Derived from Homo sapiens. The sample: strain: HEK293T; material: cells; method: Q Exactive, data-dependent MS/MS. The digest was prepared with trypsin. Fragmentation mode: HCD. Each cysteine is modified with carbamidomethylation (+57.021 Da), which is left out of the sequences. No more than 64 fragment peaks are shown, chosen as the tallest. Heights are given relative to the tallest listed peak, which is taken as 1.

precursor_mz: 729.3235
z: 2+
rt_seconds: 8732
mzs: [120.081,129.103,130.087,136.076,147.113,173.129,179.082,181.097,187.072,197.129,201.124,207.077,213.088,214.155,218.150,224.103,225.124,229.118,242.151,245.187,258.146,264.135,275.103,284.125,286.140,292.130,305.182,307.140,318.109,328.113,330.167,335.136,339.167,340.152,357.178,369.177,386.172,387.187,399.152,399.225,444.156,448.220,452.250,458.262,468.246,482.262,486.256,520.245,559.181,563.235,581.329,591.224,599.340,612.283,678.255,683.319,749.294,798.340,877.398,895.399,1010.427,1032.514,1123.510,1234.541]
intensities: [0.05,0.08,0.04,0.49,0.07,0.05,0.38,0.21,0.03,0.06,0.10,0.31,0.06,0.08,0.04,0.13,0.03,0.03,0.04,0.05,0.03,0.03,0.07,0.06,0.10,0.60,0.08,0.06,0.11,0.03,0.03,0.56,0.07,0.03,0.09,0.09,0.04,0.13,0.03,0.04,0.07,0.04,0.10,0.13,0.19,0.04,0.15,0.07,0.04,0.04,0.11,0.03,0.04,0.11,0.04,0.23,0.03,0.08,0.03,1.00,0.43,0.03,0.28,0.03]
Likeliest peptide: [Carbamyl]-YQIDPDACFSAK [very strong, 99%]
Formula: C63H92N16O22S
Theoretical neutral mass: 1456.6293 Da
Precursor error: +2.2 ppm
Backbone bonds with an ion: 11 of 11
Neutral mass: 1456.632 Da
Marked peaks:
120.081 → imm F
129.103 → y1-H2O
130.087 → y1-NH3
136.076 → imm Y
147.113 → y1
179.082 → a1
187.072 → internal DA
201.124 → y2-NH3
207.077 → b1
213.088 → internal DP
214.155 → internal QI-CO
218.150 → y2
229.118 → internal ID
242.151 → internal QI
284.125 → internal PDA
305.182 → y3
307.140 → a2
318.109 → b2-NH3
328.113 → internal DPD
335.136 → b2
357.178 → internal QID
399.152 → internal DPDA
444.156 → internal PDAC
448.220 → b3
452.250 → y4
591.224 → internal PDACF
612.283 → y5
678.255 → internal PDACFS
683.319 → y6
798.340 → y7
895.399 → y8
1010.427 → y9
1123.510 → y10
1234.541 → y11-NH3